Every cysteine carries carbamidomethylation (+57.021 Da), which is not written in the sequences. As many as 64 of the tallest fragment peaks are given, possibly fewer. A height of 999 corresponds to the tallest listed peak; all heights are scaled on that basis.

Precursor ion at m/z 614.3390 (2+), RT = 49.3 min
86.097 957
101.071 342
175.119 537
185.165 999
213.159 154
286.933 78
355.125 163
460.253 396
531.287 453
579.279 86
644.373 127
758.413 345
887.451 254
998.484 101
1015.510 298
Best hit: LVQENLAGVER
Conf.: confident
Precursor error: +1.3 ppm
Bonds covered: 7 of 10
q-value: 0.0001
Neutral mass: 1226.663 Da
Order not shown by the fragments: L1-V2, G8-E10
Peak identities: a2 = 185.165; immonium L/I = 86.097; y1 = 175.119; y5 = 531.287; y4 = 460.253; y7 = 758.413; immonium Q = 101.071; y9 = 1015.510; y8 = 887.451; b2 = 213.159; y6 = 644.373; y9-17 = 998.484

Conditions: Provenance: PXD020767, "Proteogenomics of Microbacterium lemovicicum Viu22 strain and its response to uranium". Source species: Microbacterium sp. LEw-1055. Experimental condition: strain: Viu22. Digest: trypsin. Acquisition instrument: Q Exactive HF.